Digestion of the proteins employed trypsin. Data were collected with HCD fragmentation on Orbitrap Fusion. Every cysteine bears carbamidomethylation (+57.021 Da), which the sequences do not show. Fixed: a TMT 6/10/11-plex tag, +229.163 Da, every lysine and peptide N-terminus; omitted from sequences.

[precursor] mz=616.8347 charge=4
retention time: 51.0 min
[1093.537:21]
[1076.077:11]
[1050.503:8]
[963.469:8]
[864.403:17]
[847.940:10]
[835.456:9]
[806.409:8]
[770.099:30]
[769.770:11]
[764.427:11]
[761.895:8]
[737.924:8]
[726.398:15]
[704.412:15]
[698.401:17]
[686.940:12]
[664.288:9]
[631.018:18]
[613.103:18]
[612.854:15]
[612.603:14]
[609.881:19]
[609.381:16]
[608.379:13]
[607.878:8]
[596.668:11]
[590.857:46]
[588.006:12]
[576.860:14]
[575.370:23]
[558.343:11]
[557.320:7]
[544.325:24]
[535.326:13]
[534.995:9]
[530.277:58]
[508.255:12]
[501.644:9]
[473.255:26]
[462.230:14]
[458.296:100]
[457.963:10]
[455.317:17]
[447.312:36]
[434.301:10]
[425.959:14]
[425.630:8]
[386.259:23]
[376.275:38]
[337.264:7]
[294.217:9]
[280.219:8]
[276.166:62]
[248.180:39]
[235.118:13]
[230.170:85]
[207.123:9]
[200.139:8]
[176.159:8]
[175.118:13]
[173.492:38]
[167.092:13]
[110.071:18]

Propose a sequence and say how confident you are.
1. QDGPVPKPHSVSLSDADTR: 0.99

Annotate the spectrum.
230.170 intact tag
276.166 y2+
530.277 b3+
590.857 b7++
473.255 b2+
110.071 imm(H)
698.401 a5+
864.403 y8+
726.398 b5+
462.230 y4+
175.118 y1+
664.288 y6+
1050.503 y10+
963.469 y9+
Likely also present: KLAEKDEEMEQAK, charge 4, m/z 617.11; its peaks: y1+ 376.275, y2+ 447.312, y3+ 575.370, y4+ 704.412, y5+ 835.456, y7+ 1093.537